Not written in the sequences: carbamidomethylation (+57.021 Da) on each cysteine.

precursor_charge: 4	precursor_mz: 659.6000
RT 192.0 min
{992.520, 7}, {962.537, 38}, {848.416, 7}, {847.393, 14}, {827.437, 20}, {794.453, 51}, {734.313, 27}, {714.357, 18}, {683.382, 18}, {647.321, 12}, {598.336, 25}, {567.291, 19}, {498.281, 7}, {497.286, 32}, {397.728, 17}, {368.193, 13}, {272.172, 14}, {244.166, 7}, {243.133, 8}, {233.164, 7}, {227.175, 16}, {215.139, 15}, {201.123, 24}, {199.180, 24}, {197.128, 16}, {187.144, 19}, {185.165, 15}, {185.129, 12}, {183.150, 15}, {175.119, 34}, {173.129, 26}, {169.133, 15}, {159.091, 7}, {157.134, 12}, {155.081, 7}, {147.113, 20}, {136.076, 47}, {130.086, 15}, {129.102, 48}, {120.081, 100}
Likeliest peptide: PGVNAQFLPGFLM[Oxidation]GDLPAPVTPQPR [high, 90%]
Formula: C121H187N31O33S
Error: +3.1 ppm
From protein: Nucleoporin NUP35 (NUP35, Q8NFH5)
Species: Homo sapiens
Neutral mass: 2634.371 Da
Order taken from the database: P1-G2, V3-N4, A5-Q6, P9-L16, P17-A18, P19-V20, P22-Q23
Annotated peaks: 120.081 (immonium F), 155.081 (b(2)), 169.133 (int PV-CO), 173.129 (int VT-CO), 175.119 (y(1)), 197.128 (int PV), 201.123 (int VT), 272.172 (y(2)), 368.193 (b(4)), 397.728 (y(7)++), 497.286 (y(4)), 567.291 (b(6)), 598.336 (y(5)), 714.357 (b(7)), 794.453 (y(7)), 827.437 (b(8)), 962.537 (y(9))

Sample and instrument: Sampled organism(s): Homo sapiens. Experimental condition: run type: fraction series; strain: HEK293; material: cells; dose: 250 µg peptide; fraction: 04. Digest: trypsin. Ion dissociation was performed by HCD.